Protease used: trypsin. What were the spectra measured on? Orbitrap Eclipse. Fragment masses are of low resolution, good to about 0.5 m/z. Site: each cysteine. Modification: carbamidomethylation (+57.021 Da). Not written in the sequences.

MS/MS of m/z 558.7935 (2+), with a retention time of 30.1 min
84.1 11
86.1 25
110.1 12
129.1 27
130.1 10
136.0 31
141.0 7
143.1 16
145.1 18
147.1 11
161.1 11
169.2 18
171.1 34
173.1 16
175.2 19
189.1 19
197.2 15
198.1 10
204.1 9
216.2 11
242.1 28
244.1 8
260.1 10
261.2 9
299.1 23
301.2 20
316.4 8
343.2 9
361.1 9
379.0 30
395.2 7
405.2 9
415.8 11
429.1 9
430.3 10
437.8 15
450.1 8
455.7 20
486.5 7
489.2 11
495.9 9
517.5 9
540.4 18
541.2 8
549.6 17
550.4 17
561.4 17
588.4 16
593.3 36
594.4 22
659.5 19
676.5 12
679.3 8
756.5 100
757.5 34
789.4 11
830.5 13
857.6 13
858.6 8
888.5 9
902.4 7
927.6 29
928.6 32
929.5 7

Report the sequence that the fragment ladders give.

Precursor: m/z 558.7935; charge: 2+; neutral mass: 1115.572 Da.

y ladder, read from the C-terminal end, beginning with water plus a proton (19.018):
y1 175.2: +156.2 = R
y3 489.2: +314.0 = possibly K/Q + W
y4 588.4: +99.2 = V
y5 659.5: +71.1 = A
y6 756.5: +97.0 = P
y7 857.6: +101.1 = T
y8 928.6: +71.0 = A
Subtracting the last y ion from MH+: 188.0 = possibly G + M, or S + T

b ladder, read from the N-terminal end, beginning with a proton (1.007):
b2 189.1: +188.1 = possibly G + M, or S + T
b3 260.1: +71.0 = A

What the steps support is [gap 188.1]ATPAV[gap 314.0]R; they leave the rest open.

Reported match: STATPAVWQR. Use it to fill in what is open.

Gap 188.1 -> ST (188.080)
Gap 314.0 -> WQ (314.138)
Calculated mass 1115.572 Da; observed 1115.572 Da.

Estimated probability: 99%
Annotated peaks: a2 (161.1), b2-H2O (171.1), y1 (175.2), b2 (189.1), b3-H2O (242.1), b3 (260.1), b4-H2O (343.2), y6^2 (379.0), a5 (430.3), y3 (489.2), y4 (588.4), y5 (659.5), y6 (756.5), y6 13C (757.5), y7 (857.6), y7 13C (858.6), y8 (928.6), y8 13C (929.5)